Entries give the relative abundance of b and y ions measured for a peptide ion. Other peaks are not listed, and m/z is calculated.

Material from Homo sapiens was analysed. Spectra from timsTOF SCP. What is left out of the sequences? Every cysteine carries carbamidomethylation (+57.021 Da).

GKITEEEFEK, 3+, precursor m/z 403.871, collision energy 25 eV
- 299.208 (55) <b_3>,
- 400.255 (63) <b_4>,
- 423.224 (63) <y_3>,
- 529.298 (73) <b_5>,
- 552.266 (100) <y_4>,
- 810.352 (58) <y_6>

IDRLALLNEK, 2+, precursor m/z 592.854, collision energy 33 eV
- 276.155 (55) <y_2>,
- 385.219 (42) <b_3>,
- 390.198 (46) <y_3>,
- 503.282 (60) <y_4>,
- 569.341 (85) <b_5>,
- 616.366 (38) <y_5>,
- 682.425 (57) <b_6>,
- 687.404 (49) <y_6>,
- 795.509 (100) <b_7>,
- 800.488 (7) <y_7>,
- 909.552 (41) <b_8>,
- 1038.594 (21) <b_9>

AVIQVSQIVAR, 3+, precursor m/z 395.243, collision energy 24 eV
- 412.255 (70) <b_4>,
- 507.309 (100) <y_9 2+>,
- 556.843 (99) <y_10 2+>,
- 726.414 (37) <b_7>,
- 839.499 (40) <b_8>,
- 1013.610 (63) <y_9>

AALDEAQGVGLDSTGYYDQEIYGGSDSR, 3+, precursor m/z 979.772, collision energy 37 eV
- 262.151 (28) <y_2>,
- 371.193 (34) <b_4>,
- 377.178 (25) <y_3>,
- 464.210 (37) <y_4>,
- 500.235 (28) <b_5>,
- 521.231 (53) <y_5>,
- 571.272 (36) <b_6>,
- 578.253 (100) <y_6>,
- 613.768 (43) <y_11 2+>,
- 695.299 (34) <y_12 2+>,
- 699.331 (50) <b_7>,
- 741.316 (61) <y_7>,
- 756.352 (33) <b_8>,
- 854.400 (33) <y_8>,
- 855.421 (34) <b_9>,
- 899.382 (21) <y_16 2+>,
- 912.442 (34) <b_10>,
- 983.443 (24) <y_9>,
- 1025.526 (15) <b_11>,
- 1041.948 (19) <y_19 2+>,
- 1091.482 (47) <y_20 2+>,
- 1111.501 (26) <y_10>,
- 1119.993 (28) <y_21 2+>,
- 1140.553 (26) <b_12>,
- 1226.528 (24) <y_11>,
- 1284.062 (34) <y_24 2+>,
- 1341.576 (40) <y_25 2+>,
- 1389.592 (28) <y_12>

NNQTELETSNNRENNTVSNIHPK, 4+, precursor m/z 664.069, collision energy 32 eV
- 357.152 (99) <b_3>,
- 448.253 (86) <y_8 2+>,
- 458.199 (61) <b_4>,
- 494.309 (69) <y_4>,
- 587.242 (52) <b_5>,
- 608.352 (65) <y_5>,
- 695.383 (98) <y_6>,
- 700.326 (57) <b_6>,
- 701.321 (37) <b_12 2+>,
- 794.452 (66) <y_7>,
- 818.911 (88) <y_14 2+>,
- 829.369 (75) <b_7>,
- 862.427 (73) <y_15 2+>,
- 912.951 (100) <y_16 2+>,
- 930.409 (65) <b_16 2+>,
- 977.472 (82) <y_17 2+>,
- 1034.014 (72) <y_18 2+>

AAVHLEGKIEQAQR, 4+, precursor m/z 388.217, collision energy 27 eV
- 374.215 (100) <y_3>,
- 492.293 (42) <b_5>,
- 502.273 (75) <y_4>,
- 586.325 (54) <y_10 2+>,
- 624.341 (31) <b_12 2+>,
- 631.316 (37) <y_5>,
- 654.855 (44) <y_11 2+>,
- 744.400 (21) <y_6>,
- 872.495 (35) <y_7>

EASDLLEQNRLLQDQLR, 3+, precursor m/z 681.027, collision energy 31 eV
- 403.146 (89) <b_4>,
- 416.262 (94) <y_3>,
- 531.289 (68) <y_4>,
- 635.325 (52) <b_11 2+>,
- 642.363 (67) <y_10 2+>,
- 659.347 (65) <y_5>,
- 706.884 (79) <y_11 2+>,
- 763.426 (80) <y_12 2+>,
- 772.431 (76) <y_6>,
- 819.968 (29) <y_13 2+>,
- 877.439 (100) <b_15 2+>,
- 877.481 (51) <y_14 2+>,
- 920.997 (41) <y_15 2+>

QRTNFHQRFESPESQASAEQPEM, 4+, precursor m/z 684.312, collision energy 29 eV
- 376.154 (80) <y_3>,
- 504.212 (53) <y_4>,
- 534.776 (72) <b_8 2+>,
- 647.326 (12) <b_5>,
- 672.831 (92) <b_10 2+>,
- 716.347 (46) <b_11 2+>,
- 791.324 (41) <y_7>,
- 829.395 (67) <b_13 2+>,
- 862.361 (64) <y_8>,
- 936.940 (66) <b_15 2+>,
- 972.459 (59) <b_16 2+>,
- 1015.975 (100) <b_17 2+>,
- 1051.494 (51) <b_18 2+>,
- 1116.015 (63) <b_19 2+>,
- 1180.044 (37) <b_20 2+>